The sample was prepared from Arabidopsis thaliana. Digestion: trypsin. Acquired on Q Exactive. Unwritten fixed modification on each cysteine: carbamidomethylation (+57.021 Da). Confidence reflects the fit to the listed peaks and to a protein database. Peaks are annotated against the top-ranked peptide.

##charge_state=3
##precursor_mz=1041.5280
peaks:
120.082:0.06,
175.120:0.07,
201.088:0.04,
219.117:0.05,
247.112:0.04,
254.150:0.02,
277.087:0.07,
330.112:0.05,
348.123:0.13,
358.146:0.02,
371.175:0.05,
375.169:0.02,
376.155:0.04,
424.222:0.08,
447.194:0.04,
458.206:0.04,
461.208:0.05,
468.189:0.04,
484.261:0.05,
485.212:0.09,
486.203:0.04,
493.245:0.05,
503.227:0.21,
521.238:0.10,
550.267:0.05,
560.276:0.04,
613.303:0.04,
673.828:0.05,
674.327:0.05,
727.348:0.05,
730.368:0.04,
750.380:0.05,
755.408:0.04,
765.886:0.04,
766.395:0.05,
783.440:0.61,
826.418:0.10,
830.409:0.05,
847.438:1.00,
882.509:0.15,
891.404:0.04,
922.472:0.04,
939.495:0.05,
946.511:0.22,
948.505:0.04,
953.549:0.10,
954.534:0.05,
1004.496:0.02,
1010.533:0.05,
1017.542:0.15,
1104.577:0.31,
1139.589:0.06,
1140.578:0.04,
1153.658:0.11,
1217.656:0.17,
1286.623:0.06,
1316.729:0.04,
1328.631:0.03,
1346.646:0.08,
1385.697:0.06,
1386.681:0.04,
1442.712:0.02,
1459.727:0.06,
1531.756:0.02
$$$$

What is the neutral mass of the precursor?
Evaluating 3 × (m/z − 1.00728) gives 3121.562 Da.

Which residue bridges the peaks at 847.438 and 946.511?
The gap comes to 99.073. The residue that fits is valine (V), residue mass 99.068.

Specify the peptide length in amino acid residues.
Residue count: 29.

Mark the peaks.
175.120 y(1), 550.267 y(4), 750.380 y(6), 847.438 y(7), 424.222 y(7) 2+, 946.511 y(8), 1017.542 y(9), 1104.577 y(10), 1217.656 y(11), 1316.729 y(12), 521.238 b(6), 891.404 b(9), 1004.496 b(10), 1346.646 b(13), 1459.727 b(14), 783.440 y(7)-CH4SO, 830.409 y(7)-NH3, 882.509 y(8)-CH4SO, 953.549 y(9)-CH4SO, 1153.658 y(11)-CH4SO, 375.169 b(4)-H2O, 503.227 b(6)-H2O, 1328.631 b(13)-H2O, 1442.712 b(14)-NH3, 493.245 a(6), 201.088 internal-AE, 219.117 internal-M[Oxidation]V-CO, 247.112 internal-M[Oxidation]V, 277.087 internal-EM[Oxidation], 330.112 internal-AEM[Oxidation]-H2O, 348.123 internal-AEM[Oxidation], 358.146 internal-EM[Oxidation]V-H2O, 371.175 internal-PCL, 376.155 internal-EM[Oxidation]V, 447.194 internal-AEM[Oxidation]V, 461.208 internal-LAEM[Oxidation], 484.261 internal-PCLL, 613.303 internal-PCLLE, 727.348 internal-PCLLEN, 120.082 immonium F

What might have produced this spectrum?
GTSFGAPCLLENVLAEM[Oxidation]VISAVPSIEM[Oxidation]VR
Certainty: confident

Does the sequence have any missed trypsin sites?
No missed sites.

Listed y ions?
y1, y4, y6, y7, y8, y9, y10, y11 and y12.

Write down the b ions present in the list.
b6, b9, b10, b13 and b14.